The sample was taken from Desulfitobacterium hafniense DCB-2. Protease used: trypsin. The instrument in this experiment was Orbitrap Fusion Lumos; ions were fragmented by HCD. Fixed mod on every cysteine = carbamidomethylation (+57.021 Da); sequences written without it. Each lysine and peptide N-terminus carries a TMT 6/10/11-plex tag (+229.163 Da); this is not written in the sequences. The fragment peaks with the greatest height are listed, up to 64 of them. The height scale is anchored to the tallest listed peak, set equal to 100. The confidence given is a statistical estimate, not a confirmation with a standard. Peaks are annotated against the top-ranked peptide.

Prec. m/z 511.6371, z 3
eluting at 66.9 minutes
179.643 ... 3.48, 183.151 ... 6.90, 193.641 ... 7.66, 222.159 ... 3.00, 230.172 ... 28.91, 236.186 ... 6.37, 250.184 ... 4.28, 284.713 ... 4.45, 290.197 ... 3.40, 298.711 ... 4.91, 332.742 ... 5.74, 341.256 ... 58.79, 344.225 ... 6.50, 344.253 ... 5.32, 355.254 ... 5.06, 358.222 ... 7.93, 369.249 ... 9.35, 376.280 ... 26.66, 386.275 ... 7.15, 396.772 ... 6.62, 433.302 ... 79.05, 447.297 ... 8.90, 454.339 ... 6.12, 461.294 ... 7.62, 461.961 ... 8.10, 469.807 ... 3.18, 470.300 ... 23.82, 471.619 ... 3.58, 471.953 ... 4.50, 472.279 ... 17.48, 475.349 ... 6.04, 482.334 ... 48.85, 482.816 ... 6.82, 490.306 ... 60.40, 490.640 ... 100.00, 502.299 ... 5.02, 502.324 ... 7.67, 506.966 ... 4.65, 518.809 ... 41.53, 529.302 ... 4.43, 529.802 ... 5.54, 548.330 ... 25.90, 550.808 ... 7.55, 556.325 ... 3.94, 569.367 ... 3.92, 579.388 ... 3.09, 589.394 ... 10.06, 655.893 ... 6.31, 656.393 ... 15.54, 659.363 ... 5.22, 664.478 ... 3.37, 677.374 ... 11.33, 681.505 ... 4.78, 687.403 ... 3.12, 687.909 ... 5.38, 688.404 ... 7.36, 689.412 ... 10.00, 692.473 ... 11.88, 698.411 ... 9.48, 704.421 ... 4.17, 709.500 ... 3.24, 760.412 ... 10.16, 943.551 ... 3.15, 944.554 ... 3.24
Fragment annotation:
376.28  y1+
433.30  y2+
548.33  y3+
677.37  y4+
386.28  b1+
193.64  b1++
250.18  b2++
298.71  b3++
709.50  b4+
355.25  b4++
550.81  b7++
659.36  y4-H2O+
760.41  y5-CH4SO+
482.33  b2-NH3+
579.39  b3-NH3+
290.20  b3-NH3++
692.47  b4-NH3+
681.51  a4+
490.31  precursor-CH4SO+++
230.17  whole tag
490.64  precursor-CH4SO+++ isotope
First choice: RLPIM[Oxidation]EN[Deamidated]GK, 0.99
Monoisotopic mass: 1531.8798 Da; Matched intensity: 55%; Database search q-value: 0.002; Stretches of unproven order: none